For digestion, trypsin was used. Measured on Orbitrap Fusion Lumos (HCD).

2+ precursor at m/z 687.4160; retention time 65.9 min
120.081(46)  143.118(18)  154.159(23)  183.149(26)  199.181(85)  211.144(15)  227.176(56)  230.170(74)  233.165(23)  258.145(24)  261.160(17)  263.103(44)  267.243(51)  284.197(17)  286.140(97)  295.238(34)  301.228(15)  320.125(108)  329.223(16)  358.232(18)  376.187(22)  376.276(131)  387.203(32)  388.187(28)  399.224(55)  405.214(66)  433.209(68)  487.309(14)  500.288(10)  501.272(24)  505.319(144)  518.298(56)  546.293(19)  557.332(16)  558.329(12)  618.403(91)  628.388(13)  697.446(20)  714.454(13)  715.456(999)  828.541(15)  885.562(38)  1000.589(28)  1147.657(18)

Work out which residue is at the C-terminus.
Lysine (K)

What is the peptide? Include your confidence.
ILFDGIPLEK[TMT6plex]
P(correct): 99%

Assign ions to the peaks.
y1 376.276 | y2 505.319 | y3 618.403 | y4 715.456 | y5 828.541 | y6 885.562 | y7 1000.589 | y8 1147.657 | b2 227.176 | b5 546.293 | y2-H2O 487.309 | y4-H2O 697.446 | a2 199.181 | a5 518.298 | internal IP-CO 183.149 | internal IP 211.144 | internal LF-CO 233.165 | internal LF 261.160 | internal FD 263.103 | internal DGI 286.140 | internal FDG 320.125 | internal LFD 376.187 | internal LFDG 433.209 | imm F 120.081 | whole tag 230.170